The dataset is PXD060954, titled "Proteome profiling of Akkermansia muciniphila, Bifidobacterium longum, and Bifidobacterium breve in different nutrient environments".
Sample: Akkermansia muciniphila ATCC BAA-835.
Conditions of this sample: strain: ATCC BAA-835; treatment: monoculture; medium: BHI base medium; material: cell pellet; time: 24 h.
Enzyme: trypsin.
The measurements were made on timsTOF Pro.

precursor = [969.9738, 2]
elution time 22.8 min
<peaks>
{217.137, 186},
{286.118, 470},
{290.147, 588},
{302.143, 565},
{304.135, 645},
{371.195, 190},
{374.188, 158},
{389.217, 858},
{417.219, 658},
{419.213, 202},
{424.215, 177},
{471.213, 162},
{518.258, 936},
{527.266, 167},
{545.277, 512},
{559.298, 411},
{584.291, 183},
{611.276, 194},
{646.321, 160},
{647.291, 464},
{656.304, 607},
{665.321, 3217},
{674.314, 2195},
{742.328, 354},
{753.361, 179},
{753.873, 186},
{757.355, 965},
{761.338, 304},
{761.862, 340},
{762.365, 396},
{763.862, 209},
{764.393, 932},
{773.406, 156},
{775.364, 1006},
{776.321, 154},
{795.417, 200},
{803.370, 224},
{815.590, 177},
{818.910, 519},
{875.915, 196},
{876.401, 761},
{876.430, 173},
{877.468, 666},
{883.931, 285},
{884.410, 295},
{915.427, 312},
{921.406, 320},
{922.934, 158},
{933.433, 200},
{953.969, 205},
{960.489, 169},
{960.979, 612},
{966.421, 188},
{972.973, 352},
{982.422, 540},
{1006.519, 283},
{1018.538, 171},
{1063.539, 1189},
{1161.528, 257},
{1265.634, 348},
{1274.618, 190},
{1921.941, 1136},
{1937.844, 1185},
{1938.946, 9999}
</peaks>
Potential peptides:
1. ATMLQETTGELVFEVDR (0.99)
PTMs: none
Chemical formula: C83H135N21O30S
Theoretical neutral mass: 1937.9404 Da
Share of listed intensity explained: 73%
Cleavages seen: 14 of 16
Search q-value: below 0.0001
Protein's organism: Akkermansia muciniphila
Precursor neutral mass: 1937.933 Da
Order not fixed by the main ion series: A1-T2, D16-R17
Labelled peaks: 290.147: y2 | 389.217: y3 | 518.258: y4 | 665.321: y5 | 764.393: y6 | 877.468: y7 | 1006.519: y8 | 1063.539: y9 | 1265.634: y11 | 761.862: y13^2+ | 883.931: y15^2+ | 304.135: b3 | 417.219: b4 | 545.277: b5 | 674.314: b6 | 775.364: b7 | 876.401: b8 | 933.433: b9 | 1274.618: b12 | 753.361: y13-NH3^2+ | 286.118: b3-H2O | 527.266: b5-H2O | 656.304: b6-H2O | 757.355: b7-H2O | 915.427: b9-H2O | 646.321: a6 | 960.979: p-H2O^2+ | 1938.946: p | 762.365: y13^2+ M+1